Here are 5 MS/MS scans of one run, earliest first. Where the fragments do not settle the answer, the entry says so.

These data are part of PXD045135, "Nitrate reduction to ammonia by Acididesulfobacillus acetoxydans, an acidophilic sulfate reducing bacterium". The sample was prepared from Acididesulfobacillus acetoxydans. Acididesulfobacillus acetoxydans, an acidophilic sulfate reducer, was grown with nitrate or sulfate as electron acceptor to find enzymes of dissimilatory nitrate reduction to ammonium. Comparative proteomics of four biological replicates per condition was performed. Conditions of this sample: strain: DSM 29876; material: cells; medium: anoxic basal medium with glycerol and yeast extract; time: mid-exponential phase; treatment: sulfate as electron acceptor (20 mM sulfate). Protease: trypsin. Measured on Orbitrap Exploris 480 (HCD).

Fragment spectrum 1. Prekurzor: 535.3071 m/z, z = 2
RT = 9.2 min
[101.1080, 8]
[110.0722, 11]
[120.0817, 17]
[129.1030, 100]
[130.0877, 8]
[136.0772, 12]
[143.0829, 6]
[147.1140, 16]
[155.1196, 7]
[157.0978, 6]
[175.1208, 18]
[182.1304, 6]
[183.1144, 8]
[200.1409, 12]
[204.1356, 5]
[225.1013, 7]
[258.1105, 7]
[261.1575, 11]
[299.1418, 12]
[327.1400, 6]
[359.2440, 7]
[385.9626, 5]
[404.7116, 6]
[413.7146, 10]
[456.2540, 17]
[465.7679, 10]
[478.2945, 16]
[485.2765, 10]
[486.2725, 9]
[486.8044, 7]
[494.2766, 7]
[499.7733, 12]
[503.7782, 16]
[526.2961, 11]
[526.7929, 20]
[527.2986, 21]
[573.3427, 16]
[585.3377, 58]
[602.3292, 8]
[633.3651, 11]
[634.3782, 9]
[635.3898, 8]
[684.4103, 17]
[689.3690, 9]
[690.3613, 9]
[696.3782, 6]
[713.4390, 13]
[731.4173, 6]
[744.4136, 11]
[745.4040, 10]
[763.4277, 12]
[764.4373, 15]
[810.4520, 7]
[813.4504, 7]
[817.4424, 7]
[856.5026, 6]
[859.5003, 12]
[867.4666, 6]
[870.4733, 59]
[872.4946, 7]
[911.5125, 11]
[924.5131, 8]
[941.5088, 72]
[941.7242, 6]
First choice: KAGEVPEAIR
Probability correct: 99%
Could also be: none
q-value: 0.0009 | From protein: Small ribosomal subunit protein uS5 (rpsE, A0A8S0W1Z3) | Organism: Acididesulfobacillus acetoxydans | Observed mass: 1068.600 Da | Termini: one end was not made by the enzyme | Order not fixed by the main ion series: P6-E7, A8-I9
Assignments:
[101.1080, 8] a1
[110.0722, 11] ?
[120.0817, 17] ?
[129.1030, 100] ?
[130.0877, 8] ?
[136.0772, 12] ?
[143.0829, 6] ?
[147.1140, 16] ?
[155.1196, 7] ?
[157.0978, 6] ?
[175.1208, 18] y1
[182.1304, 6] b2-H2O
[183.1144, 8] b2-NH3
[200.1409, 12] b2
[204.1356, 5] ?
[225.1013, 7] ?
[258.1105, 7] int AGE
[261.1575, 11] ?
[299.1418, 12] ?
[327.1400, 6] ?
[359.2440, 7] y3
[385.9626, 5] ?
[404.7116, 6] ?
[413.7146, 10] ?
[456.2540, 17] ?
[465.7679, 10] ?
[478.2945, 16] ?
[485.2765, 10] b5
[486.2725, 9] ?
[486.8044, 7] ?
[494.2766, 7] ?
[499.7733, 12] ?
[503.7782, 16] ?
[526.2961, 11] precursor-H2O^2+
[526.7929, 20] precursor-NH3^2+
[527.2986, 21] precursor-NH3^2+ isotope
[573.3427, 16] ?
[585.3377, 58] y5
[602.3292, 8] ?
[633.3651, 11] ?
[634.3782, 9] ?
[635.3898, 8] ?
[684.4103, 17] y6
[689.3690, 9] ?
[690.3613, 9] ?
[696.3782, 6] ?
[713.4390, 13] ?
[731.4173, 6] ?
[744.4136, 11] ?
[745.4040, 10] ?
[763.4277, 12] ?
[764.4373, 15] ?
[810.4520, 7] ?
[813.4504, 7] y7
[817.4424, 7] ?
[856.5026, 6] ?
[859.5003, 12] ?
[867.4666, 6] ?
[870.4733, 59] y8
[872.4946, 7] ?
[911.5125, 11] ?
[924.5131, 8] ?
[941.5088, 72] y9
[941.7242, 6] ?

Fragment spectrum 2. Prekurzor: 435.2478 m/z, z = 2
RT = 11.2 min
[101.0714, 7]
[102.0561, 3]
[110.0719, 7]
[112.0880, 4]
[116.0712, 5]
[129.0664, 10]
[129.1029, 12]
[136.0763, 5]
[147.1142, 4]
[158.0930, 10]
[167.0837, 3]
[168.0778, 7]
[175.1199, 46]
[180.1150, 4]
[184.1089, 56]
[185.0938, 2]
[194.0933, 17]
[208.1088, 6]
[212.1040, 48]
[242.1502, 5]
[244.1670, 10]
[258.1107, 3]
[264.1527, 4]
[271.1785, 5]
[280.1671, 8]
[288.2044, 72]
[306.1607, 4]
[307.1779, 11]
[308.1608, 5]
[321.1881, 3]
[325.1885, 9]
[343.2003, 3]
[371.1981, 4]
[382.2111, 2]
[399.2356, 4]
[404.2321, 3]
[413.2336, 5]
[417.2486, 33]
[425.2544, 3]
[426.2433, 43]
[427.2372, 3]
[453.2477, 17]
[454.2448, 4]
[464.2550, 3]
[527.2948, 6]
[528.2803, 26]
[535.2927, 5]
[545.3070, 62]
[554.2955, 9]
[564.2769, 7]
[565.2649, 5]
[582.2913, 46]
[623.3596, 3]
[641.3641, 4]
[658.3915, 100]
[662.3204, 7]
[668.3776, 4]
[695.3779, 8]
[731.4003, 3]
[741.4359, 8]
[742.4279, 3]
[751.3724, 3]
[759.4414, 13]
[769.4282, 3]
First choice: QT(-h2o)LQEIR
Probability correct: 80%
Could also be: none
Observed mass: 868.481 Da
Assignments:
[101.0714, 7] a1
[102.0561, 3] E immonium
[110.0719, 7] ?
[112.0880, 4] R-NH3 immonium
[116.0712, 5] ?
[129.0664, 10] ?
[129.1029, 12] ?
[136.0763, 5] ?
[147.1142, 4] ?
[158.0930, 10] y1-NH3
[167.0837, 3] ?
[168.0778, 7] ?
[175.1199, 46] y1
[180.1150, 4] ?
[184.1089, 56] a2
[185.0938, 2] ?
[194.0933, 17] b2-H2O
[208.1088, 6] ?
[212.1040, 48] b2
[242.1502, 5] int LQ
[244.1670, 10] ?
[258.1107, 3] int QE
[264.1527, 4] y4-H2O^2+
[271.1785, 5] y2-NH3
[280.1671, 8] ?
[288.2044, 72] y2
[306.1607, 4] ?
[307.1779, 11] b3-H2O
[308.1608, 5] b3-NH3
[321.1881, 3] y5-NH3^2+
[325.1885, 9] b3
[343.2003, 3] ?
[371.1981, 4] ?
[382.2111, 2] ?
[399.2356, 4] y3-H2O
[404.2321, 3] ?
[413.2336, 5] ?
[417.2486, 33] y3
[425.2544, 3] a4
[426.2433, 43] precursor-H2O^2+
[427.2372, 3] ?
[453.2477, 17] b4
[454.2448, 4] ?
[464.2550, 3] ?
[527.2948, 6] y4-H2O
[528.2803, 26] y4-NH3
[535.2927, 5] ?
[545.3070, 62] y4
[554.2955, 9] a5
[564.2769, 7] b5-H2O
[565.2649, 5] b5-NH3
[582.2913, 46] b5
[623.3596, 3] ?
[641.3641, 4] y5-NH3
[658.3915, 100] y5
[662.3204, 7] ?
[668.3776, 4] ?
[695.3779, 8] b6
[731.4003, 3] ?
[741.4359, 8] y6
[742.4279, 3] ?
[751.3724, 3] ?
[759.4414, 13] ?
[769.4282, 3] ?

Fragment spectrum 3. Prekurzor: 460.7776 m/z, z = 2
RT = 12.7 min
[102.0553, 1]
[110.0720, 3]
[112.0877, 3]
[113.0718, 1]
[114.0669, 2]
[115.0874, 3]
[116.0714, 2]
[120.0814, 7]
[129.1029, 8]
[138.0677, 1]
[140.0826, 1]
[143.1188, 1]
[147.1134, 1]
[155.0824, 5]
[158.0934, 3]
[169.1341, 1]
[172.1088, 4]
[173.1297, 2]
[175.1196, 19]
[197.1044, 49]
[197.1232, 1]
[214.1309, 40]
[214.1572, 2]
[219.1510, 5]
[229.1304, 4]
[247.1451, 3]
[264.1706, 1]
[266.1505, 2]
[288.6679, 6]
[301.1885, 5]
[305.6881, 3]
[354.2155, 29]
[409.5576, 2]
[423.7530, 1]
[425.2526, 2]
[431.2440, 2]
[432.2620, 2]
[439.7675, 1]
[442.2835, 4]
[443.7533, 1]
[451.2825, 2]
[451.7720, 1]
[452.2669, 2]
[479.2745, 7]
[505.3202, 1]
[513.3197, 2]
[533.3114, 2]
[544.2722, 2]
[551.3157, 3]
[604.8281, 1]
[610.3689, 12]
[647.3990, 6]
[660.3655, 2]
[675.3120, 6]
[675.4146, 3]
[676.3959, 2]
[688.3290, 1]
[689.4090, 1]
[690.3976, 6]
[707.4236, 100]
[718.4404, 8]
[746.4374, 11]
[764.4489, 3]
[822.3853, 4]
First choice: GRPPAPVAR
Probability correct: 99%
Could also be: none
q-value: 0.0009 | From protein: Acetyl-CoA carboxylase (DEACI_2500, A0A8S0WGS3) | Organism: Acididesulfobacillus acetoxydans | Observed mass: 919.541 Da | Termini: one end was not made by the enzyme | Order not fixed by the main ion series: V7-A8
Assignments:
[102.0553, 1] ?
[110.0720, 3] ?
[112.0877, 3] R-NH3 immonium
[113.0718, 1] ?
[114.0669, 2] ?
[115.0874, 3] ?
[116.0714, 2] ?
[120.0814, 7] ?
[129.1029, 8] ?
[138.0677, 1] ?
[140.0826, 1] ?
[143.1188, 1] ?
[147.1134, 1] ?
[155.0824, 5] ?
[158.0934, 3] y1-NH3
[169.1341, 1] ?
[172.1088, 4] ?
[173.1297, 2] ?
[175.1196, 19] y1
[197.1044, 49] b2-NH3
[197.1232, 1] ?
[214.1309, 40] b2
[214.1572, 2] ?
[219.1510, 5] ?
[229.1304, 4] y2-NH3
[247.1451, 3] ?
[264.1706, 1] ?
[266.1505, 2] int PPA
[288.6679, 6] b6^2+
[301.1885, 5] ?
[305.6881, 3] y6^2+
[354.2155, 29] y7^2+
[409.5576, 2] ?
[423.7530, 1] y8-NH3^2+
[425.2526, 2] y4-NH3
[431.2440, 2] ?
[432.2620, 2] y8^2+
[439.7675, 1] ?
[442.2835, 4] y4
[443.7533, 1] ?
[451.2825, 2] a5
[451.7720, 1] precursor-H2O^2+
[452.2669, 2] precursor-NH3^2+
[479.2745, 7] b5
[505.3202, 1] ?
[513.3197, 2] y5
[533.3114, 2] int PPAPVA
[544.2722, 2] ?
[551.3157, 3] ?
[604.8281, 1] ?
[610.3689, 12] y6
[647.3990, 6] ?
[660.3655, 2] ?
[675.3120, 6] ?
[675.4146, 3] ?
[676.3959, 2] ?
[688.3290, 1] ?
[689.4090, 1] ?
[690.3976, 6] y7-NH3
[707.4236, 100] y7
[718.4404, 8] a8
[746.4374, 11] b8
[764.4489, 3] ?
[822.3853, 4] ?

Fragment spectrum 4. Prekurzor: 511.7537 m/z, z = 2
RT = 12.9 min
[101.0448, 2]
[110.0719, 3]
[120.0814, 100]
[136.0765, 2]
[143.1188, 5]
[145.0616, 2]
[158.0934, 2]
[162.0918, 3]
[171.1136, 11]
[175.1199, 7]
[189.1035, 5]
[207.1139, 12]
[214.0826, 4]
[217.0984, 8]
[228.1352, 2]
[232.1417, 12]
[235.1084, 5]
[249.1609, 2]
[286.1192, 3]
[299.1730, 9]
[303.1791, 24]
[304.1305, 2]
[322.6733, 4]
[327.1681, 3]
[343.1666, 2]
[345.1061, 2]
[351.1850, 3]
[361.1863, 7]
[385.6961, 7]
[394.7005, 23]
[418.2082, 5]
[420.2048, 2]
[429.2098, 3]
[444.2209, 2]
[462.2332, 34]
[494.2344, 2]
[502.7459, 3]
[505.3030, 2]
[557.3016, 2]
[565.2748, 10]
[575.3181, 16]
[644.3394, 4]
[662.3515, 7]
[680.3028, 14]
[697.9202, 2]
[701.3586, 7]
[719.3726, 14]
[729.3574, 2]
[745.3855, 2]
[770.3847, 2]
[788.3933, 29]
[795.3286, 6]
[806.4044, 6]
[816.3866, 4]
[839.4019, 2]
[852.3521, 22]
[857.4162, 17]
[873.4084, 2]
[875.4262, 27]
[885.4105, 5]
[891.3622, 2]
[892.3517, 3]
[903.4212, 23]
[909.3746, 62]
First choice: FSS(-h2o)GSLTEGR
Probability correct: 85%
Could also be: FSSGS(-h2o)LTEGR (prob. 5%)
The peaks do not settle the modification site.
From protein: Adenylyl-sulfate reductase (DEACI_0465, A0A8S0XAH9) | Organism: Acididesulfobacillus acetoxydans | Observed mass: 1021.493 Da | Order not fixed by the main ion series: none
Assignments under the best match:
[101.0448, 2] ?
[110.0719, 3] ?
[120.0814, 100] F immonium
[136.0765, 2] ?
[143.1188, 5] ?
[145.0616, 2] int GS
[158.0934, 2] y1-NH3
[162.0918, 3] ?
[171.1136, 11] ?
[175.1199, 7] y1
[189.1035, 5] ?
[207.1139, 12] a2
[214.0826, 4] int SS(-h2o)G
[217.0984, 8] b2-H2O
[228.1352, 2] ?
[232.1417, 12] y2
[235.1084, 5] b2
[249.1609, 2] ?
[286.1192, 3] b3-H2O
[299.1730, 9] ?
[303.1791, 24] ?
[304.1305, 2] b3
[322.6733, 4] y6-H2O^2+
[327.1681, 3] int S(-h2o)GSL
[343.1666, 2] ?
[345.1061, 2] ?
[351.1850, 3] y7-H2O^2+
[361.1863, 7] y3
[385.6961, 7] y8-H2O^2+
[394.7005, 23] y8^2+
[418.2082, 5] ?
[420.2048, 2] ?
[429.2098, 3] y9-H2O^2+
[444.2209, 2] y4-H2O
[462.2332, 34] y4
[494.2344, 2] ?
[502.7459, 3] precursor-H2O^2+
[505.3030, 2] ?
[557.3016, 2] y5-H2O
[565.2748, 10] ?
[575.3181, 16] y5
[644.3394, 4] y6-H2O
[662.3515, 7] y6
[680.3028, 14] ?
[697.9202, 2] ?
[701.3586, 7] y7-H2O
[719.3726, 14] y7
[729.3574, 2] ?
[745.3855, 2] ?
[770.3847, 2] y8-H2O
[788.3933, 29] y8
[795.3286, 6] ?
[806.4044, 6] ?
[816.3866, 4] ?
[839.4019, 2] ?
[852.3521, 22] ?
[857.4162, 17] y9-H2O
[873.4084, 2] ?
[875.4262, 27] y9
[885.4105, 5] ?
[891.3622, 2] ?
[892.3517, 3] ?
[903.4212, 23] ?
[909.3746, 62] ?

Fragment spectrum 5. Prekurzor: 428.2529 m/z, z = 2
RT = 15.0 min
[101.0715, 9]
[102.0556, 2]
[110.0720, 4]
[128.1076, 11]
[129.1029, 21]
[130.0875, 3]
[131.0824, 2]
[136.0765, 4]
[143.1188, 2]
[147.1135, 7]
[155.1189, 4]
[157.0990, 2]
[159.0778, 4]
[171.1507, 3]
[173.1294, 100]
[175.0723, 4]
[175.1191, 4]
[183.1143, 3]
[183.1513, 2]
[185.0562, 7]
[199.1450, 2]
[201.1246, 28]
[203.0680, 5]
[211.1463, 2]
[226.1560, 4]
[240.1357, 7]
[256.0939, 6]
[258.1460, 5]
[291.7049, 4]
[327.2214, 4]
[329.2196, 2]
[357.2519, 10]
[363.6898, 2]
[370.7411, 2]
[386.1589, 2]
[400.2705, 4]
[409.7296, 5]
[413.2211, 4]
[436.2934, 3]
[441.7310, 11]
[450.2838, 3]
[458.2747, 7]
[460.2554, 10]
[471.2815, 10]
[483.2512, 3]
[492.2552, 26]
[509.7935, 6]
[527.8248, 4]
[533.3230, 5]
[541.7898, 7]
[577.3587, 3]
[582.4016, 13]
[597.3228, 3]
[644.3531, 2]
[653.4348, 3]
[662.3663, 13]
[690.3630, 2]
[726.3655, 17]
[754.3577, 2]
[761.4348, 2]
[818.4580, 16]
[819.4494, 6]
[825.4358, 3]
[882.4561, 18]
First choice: DSAPKPIK
Probability correct: 75%
Could also be: none
Observed mass: 854.491 Da
Assignments:
[101.0715, 9] ?
[102.0556, 2] ?
[110.0720, 4] ?
[128.1076, 11] ?
[129.1029, 21] y1-H2O
[130.0875, 3] y1-NH3
[131.0824, 2] ?
[136.0765, 4] ?
[143.1188, 2] ?
[147.1135, 7] y1
[155.1189, 4] ?
[157.0990, 2] ?
[159.0778, 4] ?
[171.1507, 3] ?
[173.1294, 100] ?
[175.0723, 4] a2
[175.1191, 4] ?
[183.1143, 3] ?
[183.1513, 2] ?
[185.0562, 7] b2-H2O
[199.1450, 2] ?
[201.1246, 28] ?
[203.0680, 5] b2
[211.1463, 2] ?
[226.1560, 4] ?
[240.1357, 7] ?
[256.0939, 6] b3-H2O
[258.1460, 5] ?
[291.7049, 4] y5^2+
[327.2214, 4] y6^2+
[329.2196, 2] ?
[357.2519, 10] y3
[363.6898, 2] ?
[370.7411, 2] y7^2+
[386.1589, 2] ?
[400.2705, 4] ?
[409.7296, 5] ?
[413.2211, 4] ?
[436.2934, 3] ?
[441.7310, 11] ?
[450.2838, 3] ?
[458.2747, 7] ?
[460.2554, 10] ?
[471.2815, 10] ?
[483.2512, 3] ?
[492.2552, 26] ?
[509.7935, 6] ?
[527.8248, 4] ?
[533.3230, 5] ?
[541.7898, 7] ?
[577.3587, 3] ?
[582.4016, 13] y5
[597.3228, 3] ?
[644.3531, 2] ?
[653.4348, 3] y6
[662.3663, 13] ?
[690.3630, 2] ?
[726.3655, 17] ?
[754.3577, 2] ?
[761.4348, 2] ?
[818.4580, 16] ?
[819.4494, 6] ?
[825.4358, 3] ?
[882.4561, 18] ?